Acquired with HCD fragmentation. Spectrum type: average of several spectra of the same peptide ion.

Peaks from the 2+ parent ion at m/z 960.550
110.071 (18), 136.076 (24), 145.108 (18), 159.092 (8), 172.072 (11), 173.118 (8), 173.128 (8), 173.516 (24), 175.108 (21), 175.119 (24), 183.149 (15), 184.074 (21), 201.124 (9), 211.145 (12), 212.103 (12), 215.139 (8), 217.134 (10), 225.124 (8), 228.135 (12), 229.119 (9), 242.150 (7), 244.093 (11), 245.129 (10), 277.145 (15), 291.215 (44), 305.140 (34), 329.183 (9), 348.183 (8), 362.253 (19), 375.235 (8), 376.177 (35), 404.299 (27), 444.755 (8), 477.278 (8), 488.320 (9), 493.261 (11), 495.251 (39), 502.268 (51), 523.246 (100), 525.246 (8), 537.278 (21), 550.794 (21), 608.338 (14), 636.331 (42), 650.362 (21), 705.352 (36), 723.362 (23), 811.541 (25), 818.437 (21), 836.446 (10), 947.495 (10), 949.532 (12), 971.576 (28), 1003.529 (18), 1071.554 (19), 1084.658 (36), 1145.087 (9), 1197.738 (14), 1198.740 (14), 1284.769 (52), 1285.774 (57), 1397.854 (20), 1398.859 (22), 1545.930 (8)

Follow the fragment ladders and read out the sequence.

The precursor appears at m/z 960.550 with charge 2+; its neutral mass is 1919.085 Da.

y series, C-terminal end first, starting from the mass of water plus a proton (19.018):
y1 175.119: +156.101 = R
y3 375.235: +200.116 = possibly L/I + S, or T + V (order not shown)
y4 488.320: +113.085 = L/I
y? 811.541: +323.221 = a stretch that the mass alone does not identify
y? 971.576: +160.035 = possibly C + G (order not shown)
y? 1084.658: +113.082 = L/I
y? 1197.738: +113.080 = L/I
y? 1284.769: +87.031 = S
y? 1397.854: +113.085 = L/I
The whole peptide (MH+) lies 522.24 above the last y ion, matching a stretch that the mass alone does not identify

b series, read from the N-terminus, starting from a proton (1.007):
b? 305.140: +304.133 = possibly C + G, after taking off the terminal +144.10 (order not shown)
b? 376.177: +71.037 = A
b? 523.246: +147.069 = F
b? 636.331: +113.085 = L/I
b? 723.362: +87.031 = S
b? 836.446: +113.084 = L/I
b? 949.532: +113.086 = L/I

These singly charged ions give only part of the sequence: [gap 304.133]AFLSLL[gap 160.035][gap 323.221]L[gap 200.116]R. Mass does not tell L from I, so L stands for either.

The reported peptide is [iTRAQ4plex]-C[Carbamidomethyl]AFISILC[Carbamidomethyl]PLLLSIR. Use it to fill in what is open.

304.133: [iTRAQ4plex]-C[Carbamidomethyl], 304.133 by calculation
160.035: C[Carbamidomethyl], 160.031 by calculation
323.221: PLL, 323.221 by calculation
200.116: SI, 200.116 by calculation
The peptide's calculated mass is 1919.086 Da.

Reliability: 99%
Explained peaks:
  145.108 whole tag
  173.128 internal IS-CO
  175.119 y1+
  183.149 internal PL-CO
  201.124 internal IS
  211.145 internal PL
  277.145 a1+
  305.140 b1+
  348.183 a2+
  375.235 y3+
  376.177 b2+
  488.320 y4+
  495.251 a3+
  523.246 b3+
  608.338 a4+
  636.331 b4+
  705.352 b5-H2O+
  723.362 b5+
  811.541 y7+
  818.437 b6-H2O+
  836.446 b6+
  949.532 b7+
  971.576 y8+
  1084.658 y9+
  1197.738 y10+
  1198.740 y10+ 13C
  1284.769 y11+
  1285.774 y11+ 13C
  1397.854 y12+
  1398.859 y12+ 13C